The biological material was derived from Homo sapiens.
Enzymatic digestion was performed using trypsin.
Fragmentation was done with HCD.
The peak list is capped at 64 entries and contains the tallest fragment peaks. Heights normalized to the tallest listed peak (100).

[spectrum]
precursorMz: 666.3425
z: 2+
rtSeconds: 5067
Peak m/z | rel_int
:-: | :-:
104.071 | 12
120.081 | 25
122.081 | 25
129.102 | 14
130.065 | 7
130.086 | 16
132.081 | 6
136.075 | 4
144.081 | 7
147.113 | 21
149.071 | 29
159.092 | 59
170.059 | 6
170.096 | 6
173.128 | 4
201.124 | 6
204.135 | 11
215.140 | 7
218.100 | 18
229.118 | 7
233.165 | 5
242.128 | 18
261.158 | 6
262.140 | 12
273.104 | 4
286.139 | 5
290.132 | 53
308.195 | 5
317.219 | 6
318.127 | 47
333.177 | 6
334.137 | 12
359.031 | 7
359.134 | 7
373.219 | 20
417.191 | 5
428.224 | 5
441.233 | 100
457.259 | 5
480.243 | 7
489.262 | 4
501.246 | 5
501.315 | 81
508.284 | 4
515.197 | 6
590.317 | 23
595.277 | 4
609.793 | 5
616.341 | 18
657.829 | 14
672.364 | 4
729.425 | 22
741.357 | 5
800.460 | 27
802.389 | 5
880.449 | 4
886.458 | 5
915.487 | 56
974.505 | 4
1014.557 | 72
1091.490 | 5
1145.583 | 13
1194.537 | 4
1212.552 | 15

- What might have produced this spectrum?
  WMVDAIDPTRK
Conf.: very strong

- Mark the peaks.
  {"y4": 501.315, "y9": 1014.557, "imm W": 159.092, "y8": 915.487, "a2": 290.132, "b2": 318.127, "y7": 800.460, "y6": 729.425, "y1": 147.113, "y5": 616.341, "y1-NH3": 130.086, "y1-H2O": 129.102, "precursor-NH3++": 657.829, "ID internal": 229.118, "ID-CO internal": 201.124, "b3": 417.191, "VDA internal": 286.139}

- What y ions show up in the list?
  y1, y4, y5, y6, y7, y8 and y9.